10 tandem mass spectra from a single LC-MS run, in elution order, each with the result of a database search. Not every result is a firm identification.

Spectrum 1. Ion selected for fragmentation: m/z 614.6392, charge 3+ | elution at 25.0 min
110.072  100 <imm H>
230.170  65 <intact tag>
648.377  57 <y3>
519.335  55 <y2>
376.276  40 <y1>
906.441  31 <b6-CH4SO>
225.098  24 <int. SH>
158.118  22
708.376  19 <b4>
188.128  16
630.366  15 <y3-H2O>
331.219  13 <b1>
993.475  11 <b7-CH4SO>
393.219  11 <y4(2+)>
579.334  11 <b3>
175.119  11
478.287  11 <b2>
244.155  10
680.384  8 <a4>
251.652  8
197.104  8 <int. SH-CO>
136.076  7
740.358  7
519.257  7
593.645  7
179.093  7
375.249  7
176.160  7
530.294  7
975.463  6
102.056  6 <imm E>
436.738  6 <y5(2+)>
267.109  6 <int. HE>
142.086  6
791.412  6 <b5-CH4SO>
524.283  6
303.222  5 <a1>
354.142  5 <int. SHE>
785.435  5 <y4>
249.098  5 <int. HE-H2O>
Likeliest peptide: [+229.1629]-TFTEM[+15.9949]DSHEE[+14.0157]K[+229.1629]
ID confidence: good, 90%
Next best: -

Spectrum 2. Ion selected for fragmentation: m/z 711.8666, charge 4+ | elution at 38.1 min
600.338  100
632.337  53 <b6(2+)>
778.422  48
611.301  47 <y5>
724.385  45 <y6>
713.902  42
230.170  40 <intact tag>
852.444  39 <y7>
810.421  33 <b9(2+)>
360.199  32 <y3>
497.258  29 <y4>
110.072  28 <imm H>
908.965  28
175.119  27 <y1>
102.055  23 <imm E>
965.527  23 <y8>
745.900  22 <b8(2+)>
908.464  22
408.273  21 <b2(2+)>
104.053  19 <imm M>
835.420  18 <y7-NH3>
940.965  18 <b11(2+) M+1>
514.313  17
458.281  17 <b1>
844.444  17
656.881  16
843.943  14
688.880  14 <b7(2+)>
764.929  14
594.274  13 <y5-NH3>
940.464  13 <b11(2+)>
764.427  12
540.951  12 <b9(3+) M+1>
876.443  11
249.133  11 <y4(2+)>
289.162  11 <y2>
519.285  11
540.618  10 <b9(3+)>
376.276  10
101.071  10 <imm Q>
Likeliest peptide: [+229.1629]-K[+100.0160]K[+229.1629]M[+15.9949]EGDLNEMEIQLNHANR
ID confidence: good, 90%
Next best: -

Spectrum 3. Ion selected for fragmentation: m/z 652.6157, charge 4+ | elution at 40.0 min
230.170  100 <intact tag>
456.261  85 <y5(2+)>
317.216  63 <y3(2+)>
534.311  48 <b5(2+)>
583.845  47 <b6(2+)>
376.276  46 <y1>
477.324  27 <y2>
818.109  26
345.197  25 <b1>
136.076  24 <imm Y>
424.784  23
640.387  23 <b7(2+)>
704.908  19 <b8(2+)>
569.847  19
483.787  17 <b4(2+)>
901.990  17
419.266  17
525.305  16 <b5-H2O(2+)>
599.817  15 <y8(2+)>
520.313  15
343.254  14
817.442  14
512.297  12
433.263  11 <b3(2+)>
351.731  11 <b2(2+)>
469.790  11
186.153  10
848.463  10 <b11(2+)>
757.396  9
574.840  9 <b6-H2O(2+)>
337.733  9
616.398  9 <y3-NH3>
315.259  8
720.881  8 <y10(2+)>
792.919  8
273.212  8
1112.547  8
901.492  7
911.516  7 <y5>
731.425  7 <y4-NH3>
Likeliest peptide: [+229.1629]-DK[+229.1629]YTTVLETADYDRTK[+229.1629] as its M+1 isotope
ID confidence: firm, 99%
Next best: -

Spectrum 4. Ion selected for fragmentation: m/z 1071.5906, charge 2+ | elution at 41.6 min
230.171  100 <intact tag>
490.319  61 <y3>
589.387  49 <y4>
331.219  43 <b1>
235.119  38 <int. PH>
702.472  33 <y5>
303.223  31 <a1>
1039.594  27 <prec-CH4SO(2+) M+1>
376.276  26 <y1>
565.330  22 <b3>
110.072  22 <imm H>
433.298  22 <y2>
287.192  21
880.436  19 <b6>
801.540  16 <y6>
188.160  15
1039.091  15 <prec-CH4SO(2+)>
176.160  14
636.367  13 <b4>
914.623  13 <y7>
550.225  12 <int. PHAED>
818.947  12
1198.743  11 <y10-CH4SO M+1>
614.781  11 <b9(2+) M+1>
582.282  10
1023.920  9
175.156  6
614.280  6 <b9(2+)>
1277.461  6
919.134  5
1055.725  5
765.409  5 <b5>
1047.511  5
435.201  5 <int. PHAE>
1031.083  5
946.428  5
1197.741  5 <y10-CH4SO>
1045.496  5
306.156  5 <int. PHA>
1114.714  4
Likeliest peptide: [+229.1629]-TPHAEDM[+15.9949]AELVIVGGK[+229.1629] as its M+1 isotope
ID confidence: firm, 99%
Next best: -

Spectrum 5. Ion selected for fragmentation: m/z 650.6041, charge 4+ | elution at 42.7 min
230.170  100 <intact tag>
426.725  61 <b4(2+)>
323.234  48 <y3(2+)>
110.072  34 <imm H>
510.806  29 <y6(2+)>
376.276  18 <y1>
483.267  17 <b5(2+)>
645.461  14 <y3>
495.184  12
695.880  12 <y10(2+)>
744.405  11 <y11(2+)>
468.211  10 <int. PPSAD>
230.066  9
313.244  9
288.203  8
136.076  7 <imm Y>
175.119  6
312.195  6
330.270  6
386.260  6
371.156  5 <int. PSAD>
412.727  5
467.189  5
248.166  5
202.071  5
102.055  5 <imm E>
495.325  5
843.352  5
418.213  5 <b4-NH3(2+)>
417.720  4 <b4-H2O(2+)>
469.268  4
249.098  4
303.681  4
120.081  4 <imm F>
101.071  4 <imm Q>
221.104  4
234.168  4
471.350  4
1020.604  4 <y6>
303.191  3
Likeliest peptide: [+229.1629]-EQHK[+100.0160]LFPPSADYPDLRK[+229.1629]
ID confidence: speculative, 35%
Next best: -

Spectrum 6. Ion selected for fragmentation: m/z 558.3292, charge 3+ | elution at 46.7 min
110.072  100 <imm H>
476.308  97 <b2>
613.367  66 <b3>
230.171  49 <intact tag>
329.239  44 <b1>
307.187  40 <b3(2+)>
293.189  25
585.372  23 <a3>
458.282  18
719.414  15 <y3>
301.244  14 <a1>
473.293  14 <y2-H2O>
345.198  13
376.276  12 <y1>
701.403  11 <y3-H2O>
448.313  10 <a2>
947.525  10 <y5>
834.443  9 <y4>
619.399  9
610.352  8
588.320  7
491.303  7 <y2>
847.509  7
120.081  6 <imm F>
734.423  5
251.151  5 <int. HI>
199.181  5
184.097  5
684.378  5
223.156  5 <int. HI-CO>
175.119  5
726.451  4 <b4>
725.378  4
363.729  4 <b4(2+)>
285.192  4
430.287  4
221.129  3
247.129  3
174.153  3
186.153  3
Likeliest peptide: [+229.1629]-VFHILDK[+100.0160]DK[+229.1629]
ID confidence: good, 90%
Next best: -

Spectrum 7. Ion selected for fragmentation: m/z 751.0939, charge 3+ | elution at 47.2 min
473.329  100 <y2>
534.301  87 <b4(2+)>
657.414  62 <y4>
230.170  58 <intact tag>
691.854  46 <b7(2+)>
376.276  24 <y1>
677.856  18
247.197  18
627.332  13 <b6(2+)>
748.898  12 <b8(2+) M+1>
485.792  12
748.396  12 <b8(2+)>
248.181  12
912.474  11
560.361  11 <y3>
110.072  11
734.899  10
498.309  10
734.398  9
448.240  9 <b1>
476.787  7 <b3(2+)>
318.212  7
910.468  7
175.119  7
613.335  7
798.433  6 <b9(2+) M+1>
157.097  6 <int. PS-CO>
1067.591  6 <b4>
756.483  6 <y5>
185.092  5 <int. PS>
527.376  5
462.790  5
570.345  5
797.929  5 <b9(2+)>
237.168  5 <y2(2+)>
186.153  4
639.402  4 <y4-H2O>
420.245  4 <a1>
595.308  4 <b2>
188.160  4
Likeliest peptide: [+229.1629]-W[+31.9898]FK[+229.1629]DGEEIVPSPK[+229.1629]
ID confidence: good, 90%
Next best: -

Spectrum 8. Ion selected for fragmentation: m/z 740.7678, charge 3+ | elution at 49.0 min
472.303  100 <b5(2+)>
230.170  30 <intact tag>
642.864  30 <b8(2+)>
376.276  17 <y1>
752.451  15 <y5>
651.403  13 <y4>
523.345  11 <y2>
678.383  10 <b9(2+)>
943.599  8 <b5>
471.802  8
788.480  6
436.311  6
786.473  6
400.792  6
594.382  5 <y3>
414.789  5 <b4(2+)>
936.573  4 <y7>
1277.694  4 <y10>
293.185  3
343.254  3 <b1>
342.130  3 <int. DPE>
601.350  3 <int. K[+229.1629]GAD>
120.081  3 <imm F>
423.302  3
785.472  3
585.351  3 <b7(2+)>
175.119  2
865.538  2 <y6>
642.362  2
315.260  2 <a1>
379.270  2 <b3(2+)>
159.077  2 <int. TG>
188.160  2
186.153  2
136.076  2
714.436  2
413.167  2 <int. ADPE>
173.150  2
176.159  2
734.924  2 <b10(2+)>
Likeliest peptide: [+229.1629]-LK[+229.1629]GADPEDAITGAFK[+229.1629]
ID confidence: fair, 75%
Next best: -

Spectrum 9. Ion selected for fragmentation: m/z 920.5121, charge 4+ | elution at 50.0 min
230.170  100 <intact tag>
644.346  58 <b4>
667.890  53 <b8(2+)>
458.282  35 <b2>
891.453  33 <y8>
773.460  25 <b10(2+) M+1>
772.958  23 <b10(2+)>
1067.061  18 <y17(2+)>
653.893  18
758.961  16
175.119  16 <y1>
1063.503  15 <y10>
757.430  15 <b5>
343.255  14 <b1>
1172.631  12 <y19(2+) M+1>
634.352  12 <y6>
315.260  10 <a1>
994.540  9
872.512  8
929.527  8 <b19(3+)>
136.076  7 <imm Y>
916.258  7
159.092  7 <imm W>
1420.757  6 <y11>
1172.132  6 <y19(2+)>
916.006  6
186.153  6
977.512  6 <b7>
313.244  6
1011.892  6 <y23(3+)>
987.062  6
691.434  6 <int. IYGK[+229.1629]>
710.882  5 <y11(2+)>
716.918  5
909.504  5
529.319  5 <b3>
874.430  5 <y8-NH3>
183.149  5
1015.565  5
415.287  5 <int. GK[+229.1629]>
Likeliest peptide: [+229.1629]-IDADIYGK[+229.1629]PIPTTQWVK[+229.1629]GDQELSSTAR as its M+2 isotope
ID confidence: firm, 99%
Next best: -

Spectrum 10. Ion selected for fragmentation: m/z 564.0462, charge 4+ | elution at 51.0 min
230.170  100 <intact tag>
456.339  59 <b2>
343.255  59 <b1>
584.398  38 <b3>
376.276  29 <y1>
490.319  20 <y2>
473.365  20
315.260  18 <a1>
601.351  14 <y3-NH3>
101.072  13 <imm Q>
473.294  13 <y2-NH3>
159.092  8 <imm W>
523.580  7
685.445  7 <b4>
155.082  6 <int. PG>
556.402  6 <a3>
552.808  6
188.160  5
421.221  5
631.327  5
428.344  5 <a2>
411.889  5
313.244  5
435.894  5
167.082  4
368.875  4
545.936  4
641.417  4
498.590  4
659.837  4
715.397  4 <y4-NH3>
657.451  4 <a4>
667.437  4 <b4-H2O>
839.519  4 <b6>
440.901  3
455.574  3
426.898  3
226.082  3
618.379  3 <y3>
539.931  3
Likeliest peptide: [+229.1629]-IIQTPGLWESENQNK[+229.1629], carrying a calcium ion in place of two protons (+37.947 Da) at an undetermined site
ID confidence: good, 90%
Next best: -

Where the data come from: Organism(s): Mus musculus. Muscle cryosections lysed in SDS, filter-aided digestion with trypsin, TMT10plex labelling, IPG-IEF pH 3.7-4.9 peptide fractionation; nanoLC C18 with DMSO/formic acid gradient, Q Exactive data-dependent top-5 HCD. The sample: strain: C57BL/6 background; material: tibialis anterior muscle; health: mixed: healthy and Duchenne muscular dystrophy models; time: 16 weeks of age; multiplexed genotypes: wild type, mdx, mdx52 (3 mice each); fraction: IEF fraction 59. For digestion, trypsin was used. Run on Q Exactive, fragmented with HCD.